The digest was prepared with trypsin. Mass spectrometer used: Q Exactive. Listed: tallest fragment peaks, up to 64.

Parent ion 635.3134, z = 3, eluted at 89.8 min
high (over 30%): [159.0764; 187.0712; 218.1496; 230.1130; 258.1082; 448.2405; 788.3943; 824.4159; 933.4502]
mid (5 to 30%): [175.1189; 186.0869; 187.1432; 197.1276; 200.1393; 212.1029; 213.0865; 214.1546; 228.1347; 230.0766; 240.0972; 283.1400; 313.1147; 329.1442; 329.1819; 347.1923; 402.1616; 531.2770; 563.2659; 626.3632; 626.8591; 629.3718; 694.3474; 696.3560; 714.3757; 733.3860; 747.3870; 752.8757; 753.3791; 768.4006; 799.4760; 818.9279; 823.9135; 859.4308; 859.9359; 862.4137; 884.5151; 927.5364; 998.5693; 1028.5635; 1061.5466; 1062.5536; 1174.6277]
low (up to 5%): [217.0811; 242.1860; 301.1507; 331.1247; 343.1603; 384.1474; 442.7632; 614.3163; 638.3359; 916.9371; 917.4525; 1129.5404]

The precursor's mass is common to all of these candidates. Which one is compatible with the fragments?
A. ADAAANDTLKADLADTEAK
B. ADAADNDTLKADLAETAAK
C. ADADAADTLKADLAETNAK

(A)

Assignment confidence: very strong, 99%
Interpreted peaks:
ion	m/z
a2	159.0764
internal AN	186.0869
b2	187.0712
y2-H2O	200.1393
internal DT	217.0811
y2	218.1496
internal ND	230.0766
a3	230.1130
b3-H2O	240.0972
internal LK	242.1860
b3	258.1082
a4	301.1507
internal NDT-H2O	313.1147
b4	329.1442
y3-H2O	329.1819
internal NDT	331.1247
y3	347.1923
internal ANDT	402.1616
y4	448.2405
y10²⁺	531.2770
y5	563.2659
y12²⁺	638.3359
y7	747.3870
y14²⁺	752.8757
y14²⁺+i	753.3791
y15²⁺	788.3943
y16²⁺	823.9135
y16²⁺+i	824.4159
y17²⁺	859.4308
y17²⁺+i	859.9359
y8	862.4137
y18²⁺	916.9371
y9	933.4502
y10	1061.5466
y10+i	1062.5536
y11	1174.6277